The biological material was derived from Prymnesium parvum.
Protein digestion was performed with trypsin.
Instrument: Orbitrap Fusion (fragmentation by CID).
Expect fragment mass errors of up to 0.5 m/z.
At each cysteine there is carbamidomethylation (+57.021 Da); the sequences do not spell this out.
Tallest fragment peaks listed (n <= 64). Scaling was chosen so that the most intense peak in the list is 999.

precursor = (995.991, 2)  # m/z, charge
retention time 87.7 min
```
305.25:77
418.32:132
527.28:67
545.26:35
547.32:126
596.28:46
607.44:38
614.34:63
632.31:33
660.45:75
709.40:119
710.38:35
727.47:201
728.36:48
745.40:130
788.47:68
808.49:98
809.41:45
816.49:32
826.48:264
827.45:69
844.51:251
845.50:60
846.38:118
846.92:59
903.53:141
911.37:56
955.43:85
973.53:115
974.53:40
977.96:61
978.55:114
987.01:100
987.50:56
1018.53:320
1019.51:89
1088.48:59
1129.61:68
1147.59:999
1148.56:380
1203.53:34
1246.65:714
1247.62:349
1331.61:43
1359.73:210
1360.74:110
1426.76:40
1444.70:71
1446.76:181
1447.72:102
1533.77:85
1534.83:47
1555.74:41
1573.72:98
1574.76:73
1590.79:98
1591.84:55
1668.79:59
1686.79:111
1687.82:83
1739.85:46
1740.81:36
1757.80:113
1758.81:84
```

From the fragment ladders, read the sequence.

Precursor m/z 995.991, charge 2+, neutral mass 1989.967 Da.

With water plus a proton (19.018) as the starting point, the y ladder from the C-terminus reads:
y 305.25: +286.23 = a stretch that the mass alone does not identify
y 418.32: +113.07 = L/I
y 547.32: +129.00 = E
y 660.45: +113.13 = L/I
y 788.47: +128.02 = K/Q
y 903.53: +115.06 = D
y 1018.53: +115.00 = D
y 1147.59: +129.06 = E
y 1246.65: +99.06 = V
y 1359.73: +113.08 = L/I
y 1446.76: +87.03 = S
y 1533.77: +87.01 = S
y 1590.79: +57.02 = G
MH+ minus the last y ion: 400.18 = a stretch that the mass alone does not identify

b series, N-terminal residue first, counted from a proton (1.007):
b 545.26: +544.25 = a stretch that the mass alone does not identify
b 632.31: +87.05 = S
b 745.40: +113.09 = L/I
b 844.51: +99.11 = V
b 973.53: +129.02 = E
b 1088.48: +114.95 = D
b 1203.53: +115.05 = D
b 1331.61: +128.08 = K/Q
b 1444.70: +113.09 = L/I
b 1573.72: +129.02 = E
b 1686.79: +113.07 = L/I
b 1757.80: +71.01 = A
Going from the last b ion to the whole peptide (MH+ minus water): 215.16 = maybe K/Q + S, or N + T; order not shown

So far the sequence reads [400.18]GSSLVEDD(K/Q)LELA[215.16], with masses in place of the unread parts. Read L as L or I.

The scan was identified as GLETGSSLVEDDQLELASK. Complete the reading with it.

400.18: GLET, 400.196 by calculation
215.16: SK, 215.127 by calculation
Whole peptide: calculated 1989.974 Da, measured 1989.967.

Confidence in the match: almost certain
Ions assigned: y3 at 305.25, y4 at 418.32, b6-H2O at 527.28, b6 at 545.26, y5 at 547.32, b7-H2O at 614.34, b7 at 632.31, y6 at 660.45, b8-H2O at 727.47, b8 at 745.40, y7 at 788.47, a9 at 816.49, b9-H2O at 826.48, b9 at 844.51, b9+i at 845.50, y16²⁺ at 846.38, y8 at 903.53, b10-H2O at 955.43, b10 at 973.53, b10+i at 974.53, parent-H2O²⁺ at 987.01, y9 at 1018.53, y9+i at 1019.51, b11 at 1088.48, y10-H2O at 1129.61, y10 at 1147.59, y10+i at 1148.56, b12 at 1203.53, y11 at 1246.65, y11+i at 1247.62, b13 at 1331.61, y12 at 1359.73, y12+i at 1360.74, b14-H2O at 1426.76, b14 at 1444.70, y13 at 1446.76, y13+i at 1447.72, y14 at 1533.77, y14+i at 1534.83, b15-H2O at 1555.74, b15 at 1573.72, b15+i at 1574.76, y15 at 1590.79, y15+i at 1591.84, b16-H2O at 1668.79, b16 at 1686.79, b16+i at 1687.82, b17-H2O at 1739.85, b17 at 1757.80, b17+i at 1758.81